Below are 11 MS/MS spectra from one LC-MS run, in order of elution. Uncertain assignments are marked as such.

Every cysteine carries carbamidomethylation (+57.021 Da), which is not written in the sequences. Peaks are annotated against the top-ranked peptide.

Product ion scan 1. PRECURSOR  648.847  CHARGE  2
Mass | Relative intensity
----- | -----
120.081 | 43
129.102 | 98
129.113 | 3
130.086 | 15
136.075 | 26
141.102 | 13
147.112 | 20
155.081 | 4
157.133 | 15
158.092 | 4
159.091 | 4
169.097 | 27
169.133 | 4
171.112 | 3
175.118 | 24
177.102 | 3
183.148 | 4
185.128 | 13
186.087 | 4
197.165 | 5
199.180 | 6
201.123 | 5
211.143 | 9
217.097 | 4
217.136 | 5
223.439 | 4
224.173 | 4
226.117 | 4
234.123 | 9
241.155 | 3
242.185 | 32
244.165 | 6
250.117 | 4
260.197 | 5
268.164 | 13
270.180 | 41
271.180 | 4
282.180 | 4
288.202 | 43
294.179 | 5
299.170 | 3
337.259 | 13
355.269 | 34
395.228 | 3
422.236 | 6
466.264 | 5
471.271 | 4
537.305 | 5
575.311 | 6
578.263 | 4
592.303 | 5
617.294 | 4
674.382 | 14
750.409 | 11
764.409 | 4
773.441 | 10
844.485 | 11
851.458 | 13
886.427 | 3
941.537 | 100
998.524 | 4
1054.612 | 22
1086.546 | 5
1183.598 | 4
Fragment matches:
  147.112 y1 +K
  294.179 y2 +F
  395.228 y3 +T
  466.264 y4 +A
  537.305 y5 +A
  750.409 y7 +NV
  851.458 y8 +T
  998.524 y9 +F
  1183.598 y11 +AN
  592.303 y11++
  185.128 b2 +IA
  299.170 b3 +N
  129.102 y1-H2O
  130.086 y1-NH3
  157.133 a2
  271.180 a3
  120.081 Imm-F
Candidate: IANFTNVAATFK [secure, 99%]
Monoisotopic mass: 1295.6874 Da
Explained intensity: 32%
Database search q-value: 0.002
Species: Mus musculus

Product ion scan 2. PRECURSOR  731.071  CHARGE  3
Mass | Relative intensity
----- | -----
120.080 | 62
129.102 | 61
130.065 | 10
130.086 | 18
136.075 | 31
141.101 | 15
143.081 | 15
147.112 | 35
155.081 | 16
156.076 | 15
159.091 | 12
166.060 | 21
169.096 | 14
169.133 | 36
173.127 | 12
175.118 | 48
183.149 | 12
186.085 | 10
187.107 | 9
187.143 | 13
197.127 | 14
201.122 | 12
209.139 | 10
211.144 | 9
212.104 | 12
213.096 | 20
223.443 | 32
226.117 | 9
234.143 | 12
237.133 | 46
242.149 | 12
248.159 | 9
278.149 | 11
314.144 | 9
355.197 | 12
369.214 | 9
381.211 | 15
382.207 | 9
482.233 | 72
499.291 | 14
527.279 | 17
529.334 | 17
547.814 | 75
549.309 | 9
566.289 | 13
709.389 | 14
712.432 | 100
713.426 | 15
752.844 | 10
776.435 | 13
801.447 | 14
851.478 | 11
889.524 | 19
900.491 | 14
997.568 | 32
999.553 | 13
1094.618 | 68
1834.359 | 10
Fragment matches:
  147.112 y1 +K
  248.159 y2 +T
  529.334 y5 +PLA
  801.447 y8 +SGQ
  997.568 y10 +PV
  499.291 y10++
  1094.618 y11 +P
  547.814 y11++
  143.081 b2 +AA
  129.102 y1-H2O
  130.086 y1-NH3
  369.214 int(APSL)
  381.211 int(PPVS)
  527.279 int(PSLTQ)
  566.289 int(PPVSGQ)
Candidate: AAPSLTQLSVQPPVSGQPLATK picked at isotope +1 [probable, 90%]
Monoisotopic mass: 2189.2056 Da
Explained intensity: 32%
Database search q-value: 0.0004
Species: Mus musculus

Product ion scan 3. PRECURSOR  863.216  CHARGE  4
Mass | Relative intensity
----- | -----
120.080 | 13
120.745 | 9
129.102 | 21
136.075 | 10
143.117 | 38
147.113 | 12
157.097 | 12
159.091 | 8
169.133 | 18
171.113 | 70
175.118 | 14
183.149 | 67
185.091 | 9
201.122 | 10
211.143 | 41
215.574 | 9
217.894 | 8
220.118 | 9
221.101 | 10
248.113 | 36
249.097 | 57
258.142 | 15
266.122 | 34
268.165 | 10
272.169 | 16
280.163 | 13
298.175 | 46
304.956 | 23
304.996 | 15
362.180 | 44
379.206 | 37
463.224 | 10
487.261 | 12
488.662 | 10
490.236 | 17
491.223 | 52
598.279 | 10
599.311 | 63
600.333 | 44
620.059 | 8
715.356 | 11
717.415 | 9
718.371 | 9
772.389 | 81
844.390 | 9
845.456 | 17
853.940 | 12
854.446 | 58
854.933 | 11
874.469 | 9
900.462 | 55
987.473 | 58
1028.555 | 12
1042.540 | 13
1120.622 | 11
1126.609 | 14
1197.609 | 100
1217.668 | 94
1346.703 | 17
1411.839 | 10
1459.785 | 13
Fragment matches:
  175.118 y1 +R
  272.169 y2 +P
  487.261 y4 +SQ
  600.333 y5 +L
  715.356 y6 +D
  772.389 y7 +G
  900.462 y8 +Q
  987.473 y9 +S
  1197.609 y11 +PL
  599.311 y11++
  171.113 b2 +VA
  258.142 b3 +S
  1028.555 b21++
  1126.609 b23++ +PV
  1120.622 y22-H2O++
  143.117 a2
  268.165 int(APV)
  280.163 int(SPL-H2O)
  298.175 int(SPL)
  598.279 int(PLSQGD)
Candidate: VASPLSPTSLTHTSRPPAALAPVPLSQGDLSQPR picked at isotope +1 [probable, 90%]
Monoisotopic mass: 3447.8474 Da
Explained intensity: 44%
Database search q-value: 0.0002
Species: Mus musculus

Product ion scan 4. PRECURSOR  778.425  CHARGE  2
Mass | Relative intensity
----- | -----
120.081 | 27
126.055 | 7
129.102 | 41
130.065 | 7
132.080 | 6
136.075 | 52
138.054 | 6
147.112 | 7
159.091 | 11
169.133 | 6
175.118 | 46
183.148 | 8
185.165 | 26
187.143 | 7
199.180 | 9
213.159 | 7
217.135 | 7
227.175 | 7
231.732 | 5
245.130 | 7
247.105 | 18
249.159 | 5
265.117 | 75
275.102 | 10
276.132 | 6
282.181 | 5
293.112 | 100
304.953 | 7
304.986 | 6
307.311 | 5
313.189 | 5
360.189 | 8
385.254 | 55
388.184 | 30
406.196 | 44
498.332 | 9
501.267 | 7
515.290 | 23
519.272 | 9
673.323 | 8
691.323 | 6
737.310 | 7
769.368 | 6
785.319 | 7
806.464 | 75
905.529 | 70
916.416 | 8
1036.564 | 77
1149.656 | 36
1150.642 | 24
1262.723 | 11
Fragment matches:
  175.118 y1 +R
  385.254 y3 +PL
  498.332 y4 +L
  806.464 y7 +GNH
  905.529 y8 +V
  1036.564 y9 +M
  1149.656 y10 +L
  1262.723 y11 +L
  293.112 b2 +EY
  406.196 b3 +L
  519.272 b4 +L
  275.102 b2-H2O
  388.184 b3-H2O
  501.267 b4-H2O
  265.117 a2
  199.180 int(LL-CO)
  217.135 int(LM-CO)
  227.175 int(LL)
  245.130 int(LM)
  136.075 Imm-Y
Candidate: EYLLMVGNHLPLR picked at isotope +1 [secure, 99%]
Monoisotopic mass: 1553.8388 Da
Explained intensity: 69%
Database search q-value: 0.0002
Species: Mus musculus

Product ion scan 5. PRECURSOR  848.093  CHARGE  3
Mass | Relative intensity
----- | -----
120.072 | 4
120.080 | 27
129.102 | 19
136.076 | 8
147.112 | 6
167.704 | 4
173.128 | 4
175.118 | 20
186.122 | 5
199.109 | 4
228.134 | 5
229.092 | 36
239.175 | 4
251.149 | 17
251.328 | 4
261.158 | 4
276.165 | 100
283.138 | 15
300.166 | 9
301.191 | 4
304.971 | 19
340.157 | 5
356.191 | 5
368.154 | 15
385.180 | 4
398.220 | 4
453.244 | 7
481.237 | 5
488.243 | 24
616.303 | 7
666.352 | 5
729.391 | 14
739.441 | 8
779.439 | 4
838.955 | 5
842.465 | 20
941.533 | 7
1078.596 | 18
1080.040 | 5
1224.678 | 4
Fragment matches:
  175.118 y1 +R
  276.165 y2 +T
  488.243 y4 +PN[Deamidated]
  616.303 y5 +Q
  729.391 y6 +L
  842.465 y7 +I
  941.533 y8 +V
  1078.596 y9 +H
  229.092 b3 +GGN
  385.180 b5 +VG
  356.191 y6-H2O++
  368.154 b5-NH3
  481.237 b6-NH3
  228.134 int(IN)
  120.080 Imm-F
Candidate: GGNVGINSFGFGGSNVHVILQPN[Deamidated]TR [probable, 90%]
Monoisotopic mass: 2541.2724 Da
Explained intensity: 63%
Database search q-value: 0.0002
Species: Mus musculus

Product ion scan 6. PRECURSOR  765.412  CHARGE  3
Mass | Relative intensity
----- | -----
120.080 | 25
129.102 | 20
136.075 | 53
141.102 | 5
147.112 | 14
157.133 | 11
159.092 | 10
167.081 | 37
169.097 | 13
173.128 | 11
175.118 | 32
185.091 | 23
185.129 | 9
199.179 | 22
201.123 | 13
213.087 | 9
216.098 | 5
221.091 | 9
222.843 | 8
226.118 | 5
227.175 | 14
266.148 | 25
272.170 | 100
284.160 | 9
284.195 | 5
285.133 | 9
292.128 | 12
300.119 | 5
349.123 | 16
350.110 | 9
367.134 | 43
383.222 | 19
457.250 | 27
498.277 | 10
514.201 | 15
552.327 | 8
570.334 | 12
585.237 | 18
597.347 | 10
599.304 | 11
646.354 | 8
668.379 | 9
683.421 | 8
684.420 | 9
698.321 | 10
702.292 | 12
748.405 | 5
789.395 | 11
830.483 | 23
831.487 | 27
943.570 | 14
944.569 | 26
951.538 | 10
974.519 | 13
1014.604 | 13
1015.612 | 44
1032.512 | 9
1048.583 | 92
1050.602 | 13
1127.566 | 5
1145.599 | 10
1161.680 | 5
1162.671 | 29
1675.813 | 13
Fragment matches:
  175.118 y1 +R
  498.277 y4 +SVH
  597.347 y5 +V
  668.379 y6 +A
  383.222 y7++ +P
  951.538 y9 +SV
  1048.583 y10 +P
  227.175 b2 +IL
  284.195 b3 +G
  646.354 b6 +FSQ
  1032.512 b10
  1145.599 b11 +L
  748.405 y7-NH3
  1127.566 b11-H2O
  199.179 a2
  266.148 int(VPS-H2O)
  284.160 int(VPS)
  292.128 int(GFS)
  300.119 int(PDS)
  599.304 int(PDSSLV)
  120.080 Imm-F
Candidate: ILGFSQPDSSLVPSVPAVSVHR picked at isotope +2 [secure, 99%]
Monoisotopic mass: 2291.2274 Da
Explained intensity: 31%
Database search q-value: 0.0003
Species: Mus musculus

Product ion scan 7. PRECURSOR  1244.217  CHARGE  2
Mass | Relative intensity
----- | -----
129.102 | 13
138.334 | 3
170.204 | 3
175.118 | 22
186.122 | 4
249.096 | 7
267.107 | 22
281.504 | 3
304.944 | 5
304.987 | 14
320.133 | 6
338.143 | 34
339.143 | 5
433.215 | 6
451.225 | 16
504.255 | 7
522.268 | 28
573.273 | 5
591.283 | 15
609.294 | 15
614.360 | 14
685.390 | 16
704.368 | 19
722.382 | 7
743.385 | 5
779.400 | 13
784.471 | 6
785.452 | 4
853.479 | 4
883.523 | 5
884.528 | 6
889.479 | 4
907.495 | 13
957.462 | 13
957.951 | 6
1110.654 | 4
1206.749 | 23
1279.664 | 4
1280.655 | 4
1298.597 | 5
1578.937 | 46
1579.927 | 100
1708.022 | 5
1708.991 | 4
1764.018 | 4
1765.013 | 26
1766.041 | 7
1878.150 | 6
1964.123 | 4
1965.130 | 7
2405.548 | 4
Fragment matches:
  175.118 y1 +R
  614.360 y5
  685.390 y6 +A
  784.471 y7 +V
  883.523 y8 +V
  1206.749 y11 +PLL
  1578.937 y14 +PFQ
  1764.018 y16 +GK
  1964.123 y18 +SL
  267.107 b2 +EH
  338.143 b3 +A
  451.225 b4 +L
  522.268 b5 +A
  609.294 b6 +S
  722.382 b7 +L
  779.400 b8 +G
  907.495 b9 +K
  1279.664 b12 +PFQ
  249.096 b2-H2O
  320.133 b3-H2O
  433.215 b4-H2O
  504.255 b5-H2O
  591.283 b6-H2O
  704.368 b7-H2O
  889.479 b9-H2O
  186.122 int(GK)
  884.528 y8 13C
  1579.927 y14 13C
  1765.013 y16 13C
  1965.130 y18 13C
Candidate: EHALASLGKPFQPLLVVAPTQLR picked at isotope +2 [favoured, 65%] / EHALASLGKPFQ[Deamidated]PLLVVAPTQLR picked at isotope +1 [outside chance, 35%]
The 1 Da shift has two readings: isotope or deamidation.
Species: Mus musculus

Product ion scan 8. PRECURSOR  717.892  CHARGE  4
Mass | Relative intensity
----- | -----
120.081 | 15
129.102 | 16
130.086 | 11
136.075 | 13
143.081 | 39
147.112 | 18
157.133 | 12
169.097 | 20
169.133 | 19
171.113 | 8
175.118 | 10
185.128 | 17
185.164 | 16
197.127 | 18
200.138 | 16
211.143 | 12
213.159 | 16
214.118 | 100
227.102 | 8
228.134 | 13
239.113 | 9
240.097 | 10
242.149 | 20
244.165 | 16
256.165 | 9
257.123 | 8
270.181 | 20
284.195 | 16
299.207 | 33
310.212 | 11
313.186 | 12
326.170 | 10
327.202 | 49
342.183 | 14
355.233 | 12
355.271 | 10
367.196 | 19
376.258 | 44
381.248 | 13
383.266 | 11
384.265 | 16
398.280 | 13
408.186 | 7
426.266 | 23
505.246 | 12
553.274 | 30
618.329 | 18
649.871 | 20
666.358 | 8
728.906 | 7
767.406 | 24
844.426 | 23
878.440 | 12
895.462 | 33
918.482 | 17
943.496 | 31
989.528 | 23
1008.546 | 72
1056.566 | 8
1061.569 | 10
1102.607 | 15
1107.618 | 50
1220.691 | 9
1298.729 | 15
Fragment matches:
  147.112 y1 +K
  244.165 y2 +P
  918.482 y8
  989.528 y9 +A
  1102.607 y10 +I
  1298.729 y12 +PV
  649.871 y12++
  728.906 y14++ +SA
  211.143 b2 +LP
  342.183 b3 +M
  618.329 b5 +LY
  844.426 b7 +PE
  943.496 b8 +V
  1056.566 b9 +I
  129.102 y1-H2O
  130.086 y1-NH3
  355.233 y3-NH3
  242.149 y4-H2O++
  284.195 int(VIA)
  310.212 int(PVI)
  326.170 int(PEV)
  381.248 int(APVI)
  505.246 int(PMLY)
  136.075 Imm-Y
Candidate: LPMLYPEVIQQVSAPVIASTTQEKPK picked at isotope +1 [secure, 98%]
Monoisotopic mass: 2866.5514 Da
Explained intensity: 30%
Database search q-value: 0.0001
Species: Mus musculus

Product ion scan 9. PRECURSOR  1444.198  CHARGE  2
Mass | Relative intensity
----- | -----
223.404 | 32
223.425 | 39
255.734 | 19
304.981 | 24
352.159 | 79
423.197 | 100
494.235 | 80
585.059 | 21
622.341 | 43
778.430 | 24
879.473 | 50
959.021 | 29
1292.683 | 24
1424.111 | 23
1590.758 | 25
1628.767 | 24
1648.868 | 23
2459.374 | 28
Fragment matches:
  622.341 y6
  778.430 y8 +GV
  879.473 y9 +T
  1292.683 y13
  352.159 b3 +DVH
  423.197 b4 +A
  494.235 b5 +A
Candidate: DVHAASSPGTGGAAASWAGWAVTGVSSLTSK picked at isotope +1 [uncertain, 60%]

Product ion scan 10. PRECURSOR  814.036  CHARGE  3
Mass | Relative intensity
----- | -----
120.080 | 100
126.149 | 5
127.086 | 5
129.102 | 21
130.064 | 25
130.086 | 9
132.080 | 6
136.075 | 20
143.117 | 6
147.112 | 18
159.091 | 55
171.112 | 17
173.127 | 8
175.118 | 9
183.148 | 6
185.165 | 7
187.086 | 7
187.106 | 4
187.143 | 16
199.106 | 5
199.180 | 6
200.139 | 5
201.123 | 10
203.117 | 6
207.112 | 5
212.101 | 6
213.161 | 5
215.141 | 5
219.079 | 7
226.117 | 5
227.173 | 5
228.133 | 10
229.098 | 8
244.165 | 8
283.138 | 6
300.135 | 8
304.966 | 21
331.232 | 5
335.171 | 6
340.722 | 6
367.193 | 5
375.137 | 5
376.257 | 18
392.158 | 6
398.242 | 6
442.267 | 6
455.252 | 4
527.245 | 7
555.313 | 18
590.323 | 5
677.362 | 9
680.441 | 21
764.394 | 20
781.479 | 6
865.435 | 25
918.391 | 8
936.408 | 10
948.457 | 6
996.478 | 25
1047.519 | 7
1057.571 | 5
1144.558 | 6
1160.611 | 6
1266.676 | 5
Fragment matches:
  147.112 y1 +K
  331.232 y3 +LA
  590.323 y5 +MQ
  677.362 y6 +S
  764.394 y7 +S
  865.435 y8 +T
  996.478 y9 +M
  171.112 b2 +VA
  936.408 b9
  129.102 y1-H2O
  130.086 y1-NH3
  200.139 y2-H2O
  201.123 y2-NH3
  442.267 y4-NH3
  527.245 b6-H2O
  918.391 b9-H2O
  143.117 a2
  244.165 a3
  219.079 int(SM)
  229.098 int(PM)
  120.080 Imm-F
  136.075 Imm-Y
  159.091 Imm-W
Candidate: VATGSEPMYWSSFMTSSMQLAK picked at isotope +1 [probable, 90%]
Monoisotopic mass: 2438.0956 Da
Explained intensity: 55%
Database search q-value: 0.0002
Species: Mus musculus

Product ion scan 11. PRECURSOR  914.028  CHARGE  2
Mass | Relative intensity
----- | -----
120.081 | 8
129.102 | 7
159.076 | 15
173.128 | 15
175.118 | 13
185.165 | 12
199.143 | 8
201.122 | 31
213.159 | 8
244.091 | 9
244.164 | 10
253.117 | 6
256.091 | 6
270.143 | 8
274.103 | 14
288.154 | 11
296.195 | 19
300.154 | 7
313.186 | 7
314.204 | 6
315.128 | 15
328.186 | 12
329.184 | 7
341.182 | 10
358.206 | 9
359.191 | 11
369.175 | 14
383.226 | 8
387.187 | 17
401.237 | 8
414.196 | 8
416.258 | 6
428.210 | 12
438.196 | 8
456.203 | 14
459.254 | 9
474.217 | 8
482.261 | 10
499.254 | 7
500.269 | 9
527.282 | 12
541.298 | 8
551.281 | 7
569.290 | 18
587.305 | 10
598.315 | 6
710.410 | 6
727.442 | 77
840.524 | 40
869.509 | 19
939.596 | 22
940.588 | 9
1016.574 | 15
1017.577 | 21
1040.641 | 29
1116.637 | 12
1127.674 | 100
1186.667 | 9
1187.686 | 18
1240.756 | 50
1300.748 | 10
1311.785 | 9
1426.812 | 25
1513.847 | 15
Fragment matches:
  175.118 y1 +R
  416.258 y3 +QL
  727.442 y6 +PLT
  840.524 y7 +L
  939.596 y8 +V
  1040.641 y9 +T
  1127.674 y10 +S
  1240.756 y11 +I
  1311.785 y12 +A
  1426.812 y13 +N[Deamidated]
  1513.847 y14 +S
  201.122 b2 +LS
  314.204 b3 +L
  401.237 b4 +S
  587.305 b6 +N[Deamidated]A
  710.410 y6-NH3
  296.195 b3-H2O
  383.226 b4-H2O
  569.290 b6-H2O
  173.128 a2
  185.165 int(VL-CO)
  213.159 int(VL)
  256.091 int(SN[Deamidated]A-H2O)
  270.143 int(SLS-H2O)
  274.103 int(SN[Deamidated]A)
  288.154 int(SLS)
  300.154 int(N[Deamidated]AI)
  387.187 int(LSN[Deamidated]A)
Candidate: LSLSN[Deamidated]AISTVLPLTQLR [secure, 99%]
Monoisotopic mass: 1826.0513 Da
Explained intensity: 61%
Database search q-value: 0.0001
Species: Mus musculus

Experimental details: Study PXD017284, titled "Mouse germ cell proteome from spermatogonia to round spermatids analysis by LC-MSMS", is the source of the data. The sample comes from Mus musculus. The sample: material: male germ cells; fraction: fraction 5. The digesting enzyme was trypsin. MS instrument: Q Exactive HF | fragmentation: HCD.